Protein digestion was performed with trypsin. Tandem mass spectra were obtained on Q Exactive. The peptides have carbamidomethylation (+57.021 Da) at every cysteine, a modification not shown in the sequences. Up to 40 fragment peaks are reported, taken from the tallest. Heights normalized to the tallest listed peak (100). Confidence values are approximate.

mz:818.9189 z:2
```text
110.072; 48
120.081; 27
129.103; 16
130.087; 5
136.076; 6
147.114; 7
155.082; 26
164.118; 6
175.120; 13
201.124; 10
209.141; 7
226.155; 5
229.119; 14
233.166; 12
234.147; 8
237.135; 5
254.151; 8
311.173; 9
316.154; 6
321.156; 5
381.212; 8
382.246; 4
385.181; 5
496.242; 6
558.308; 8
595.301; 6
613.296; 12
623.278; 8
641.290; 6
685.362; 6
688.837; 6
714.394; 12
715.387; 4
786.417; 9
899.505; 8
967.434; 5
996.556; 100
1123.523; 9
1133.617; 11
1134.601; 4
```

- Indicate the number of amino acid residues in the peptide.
  It contains 14 residues.

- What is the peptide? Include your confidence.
  VESSTHPLTSYLFR (0.99)

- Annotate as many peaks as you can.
  996.556: y8, 110.072: imm H, 120.081: imm F, 229.119: b2, 175.120: y1, 613.296: a6, 1133.617: y9, 201.124: a2, 786.417: y6, 623.278: b6-H2O, 558.308: y9-H2O^2, 899.505: y7, 641.290: b6, 685.362: y5, 136.076: imm Y, 316.154: b3

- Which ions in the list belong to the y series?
  y1, y5, y6, y7, y8 and y9.

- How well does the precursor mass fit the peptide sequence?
  Theoretical m/z 818.9201; mass error -1.5 ppm.

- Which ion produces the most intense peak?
  The peak at m/z 996.556 is the ion y8, which here means the last 8 residues (PLTSYLFR), charge 1+.